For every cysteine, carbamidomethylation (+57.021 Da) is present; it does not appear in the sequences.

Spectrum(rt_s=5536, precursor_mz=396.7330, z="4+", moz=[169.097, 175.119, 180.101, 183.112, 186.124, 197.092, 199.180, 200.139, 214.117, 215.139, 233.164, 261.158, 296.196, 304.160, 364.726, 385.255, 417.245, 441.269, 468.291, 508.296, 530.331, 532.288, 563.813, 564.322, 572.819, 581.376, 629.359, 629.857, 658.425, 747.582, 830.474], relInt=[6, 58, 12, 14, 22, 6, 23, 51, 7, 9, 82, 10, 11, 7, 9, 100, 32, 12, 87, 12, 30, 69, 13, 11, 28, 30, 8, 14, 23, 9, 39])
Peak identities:
  175.119 y1
  186.124 a2
  197.092 b2-NH3
  214.117 b2
  304.160 y2
  417.245 y3
  508.296 y9²⁺
  530.331 y4
  563.813 y10-H2O²⁺
  572.819 y10²⁺
  629.359 y11²⁺
  658.425 y5
  830.474 y7
Rank 1: VNLIEGKGDKLIER [confident, 99%]
Theoretical neutral mass: 1582.9043 Da
Precursor mass error: -0.9 ppm
Explained intensity: 34%

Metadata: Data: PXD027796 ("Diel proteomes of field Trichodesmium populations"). The sample: organism: Trichodesmium; material: colonies of mixed morphology; setting: open ocean surface, subtropical Atlantic; extract: SDS protein extract, tryptic digest. Protein digestion was performed with trypsin. For these measurements the instrument was Q Exactive HF.